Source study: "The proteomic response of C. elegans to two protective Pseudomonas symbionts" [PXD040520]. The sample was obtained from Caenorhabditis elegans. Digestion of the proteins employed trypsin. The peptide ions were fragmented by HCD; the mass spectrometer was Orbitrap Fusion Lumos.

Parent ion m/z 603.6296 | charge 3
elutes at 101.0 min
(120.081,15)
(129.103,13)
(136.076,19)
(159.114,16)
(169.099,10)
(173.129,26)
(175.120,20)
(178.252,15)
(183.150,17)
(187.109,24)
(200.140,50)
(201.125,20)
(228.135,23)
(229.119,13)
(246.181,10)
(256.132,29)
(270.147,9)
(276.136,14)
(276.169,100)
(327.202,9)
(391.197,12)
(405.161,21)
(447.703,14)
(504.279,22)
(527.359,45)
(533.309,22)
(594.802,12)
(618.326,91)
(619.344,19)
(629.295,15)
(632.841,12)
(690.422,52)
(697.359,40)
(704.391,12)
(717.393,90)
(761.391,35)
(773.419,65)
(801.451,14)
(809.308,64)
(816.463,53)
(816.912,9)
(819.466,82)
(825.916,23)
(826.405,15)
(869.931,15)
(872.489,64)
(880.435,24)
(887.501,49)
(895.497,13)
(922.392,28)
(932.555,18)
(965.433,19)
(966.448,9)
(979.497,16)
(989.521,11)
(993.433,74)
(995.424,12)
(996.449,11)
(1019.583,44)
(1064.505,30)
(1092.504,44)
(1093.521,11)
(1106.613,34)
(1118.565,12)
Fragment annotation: y1 at 175.120; int. NL-CO at 200.140; int. LD-CO at 201.125; int. NL at 228.135; int. LD at 229.119; y2 at 276.169; y3 at 391.197; y4 at 504.279; y5 at 618.326; y12(2+) at 697.359; y6 at 717.393; y13(2+) at 761.391; b7 at 809.308; y7 at 816.463; y14-H2O(2+) at 816.912; y14(2+) at 825.916; y8 at 887.501; b8 at 922.392; a9 at 965.433; b9 at 993.433; a10 at 1064.505; b10 at 1092.504
Possible peptides:
* ASEQENQLAVVNLDTR plus a sodium ion in place of a proton (+21.982 Da), site not determined (prob. 90%)
Source protein: Aspartate--tRNA ligase, cytoplasmic (dars-1, Q03577) | Location: 194-209 | Protein's organism: Caenorhabditis elegans | Precursor neutral mass: 1807.867 Da